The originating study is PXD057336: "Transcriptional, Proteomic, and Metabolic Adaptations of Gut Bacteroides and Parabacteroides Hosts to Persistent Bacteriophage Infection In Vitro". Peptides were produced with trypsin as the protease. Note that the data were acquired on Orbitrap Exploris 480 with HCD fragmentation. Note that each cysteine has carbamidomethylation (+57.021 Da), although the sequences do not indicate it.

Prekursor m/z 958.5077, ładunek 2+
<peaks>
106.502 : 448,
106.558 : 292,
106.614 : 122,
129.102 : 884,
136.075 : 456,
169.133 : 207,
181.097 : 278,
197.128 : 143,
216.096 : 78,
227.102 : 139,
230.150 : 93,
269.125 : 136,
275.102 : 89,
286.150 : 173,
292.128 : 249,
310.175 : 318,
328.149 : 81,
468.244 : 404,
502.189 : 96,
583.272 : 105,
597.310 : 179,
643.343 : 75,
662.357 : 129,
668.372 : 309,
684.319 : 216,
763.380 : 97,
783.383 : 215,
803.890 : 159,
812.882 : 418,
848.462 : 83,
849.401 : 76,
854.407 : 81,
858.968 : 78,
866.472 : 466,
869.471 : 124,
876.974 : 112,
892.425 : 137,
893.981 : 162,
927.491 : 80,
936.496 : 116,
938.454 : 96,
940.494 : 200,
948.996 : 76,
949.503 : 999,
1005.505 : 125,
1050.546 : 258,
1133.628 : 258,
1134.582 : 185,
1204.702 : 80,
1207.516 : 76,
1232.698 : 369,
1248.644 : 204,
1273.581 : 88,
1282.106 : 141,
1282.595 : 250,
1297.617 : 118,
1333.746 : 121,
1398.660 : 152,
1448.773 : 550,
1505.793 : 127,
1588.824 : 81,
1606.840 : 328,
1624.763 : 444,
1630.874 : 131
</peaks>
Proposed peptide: ERPATLPTPGIVTDGTKY
Certainty: very high, 99%
Modified residues: none; Precursor error: -2.2 ppm; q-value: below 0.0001; Neutral mass: 1915.001 Da; Order not shown by the fragments: P3-L6, P7-T8, P9-I11, K17-Y18
Fragment ions:
<peaks>
106.502 : 448 <?>,
106.558 : 292 <?>,
106.614 : 122 <?>,
129.102 : 884 <?>,
136.075 : 456 <imm Y>,
169.133 : 207 <?>,
181.097 : 278 <?>,
197.128 : 143 <?>,
216.096 : 78 <?>,
227.102 : 139 <?>,
230.150 : 93 <internal-TK>,
269.125 : 136 <b2-NH3>,
275.102 : 89 <?>,
286.150 : 173 <b2>,
292.128 : 249 <?>,
310.175 : 318 <y2>,
328.149 : 81 <?>,
468.244 : 404 <y4>,
502.189 : 96 <?>,
583.272 : 105 <y5>,
597.310 : 179 <?>,
643.343 : 75 <?>,
662.357 : 129 <?>,
668.372 : 309 <b6>,
684.319 : 216 <y6>,
763.380 : 97 <?>,
783.383 : 215 <y7>,
803.890 : 159 <?>,
812.882 : 418 <?>,
848.462 : 83 <b8-H2O>,
849.401 : 76 <?>,
854.407 : 81 <?>,
858.968 : 78 <b17-H2O++>,
866.472 : 466 <b8>,
869.471 : 124 <?>,
876.974 : 112 <?>,
892.425 : 137 <?>,
893.981 : 162 <y17++>,
927.491 : 80 <?>,
936.496 : 116 <?>,
938.454 : 96 <?>,
940.494 : 200 <?>,
948.996 : 76 <?>,
949.503 : 999 <p-H2O++>,
1005.505 : 125 <?>,
1050.546 : 258 <y10>,
1133.628 : 258 <b11>,
1134.582 : 185 <?>,
1204.702 : 80 <a12>,
1207.516 : 76 <?>,
1232.698 : 369 <b12>,
1248.644 : 204 <y12>,
1273.581 : 88 <?>,
1282.106 : 141 <?>,
1282.595 : 250 <?>,
1297.617 : 118 <?>,
1333.746 : 121 <b13>,
1398.660 : 152 <?>,
1448.773 : 550 <b14>,
1505.793 : 127 <b15>,
1588.824 : 81 <b16-H2O>,
1606.840 : 328 <b16>,
1624.763 : 444 <?>,
1630.874 : 131 <y16>
</peaks>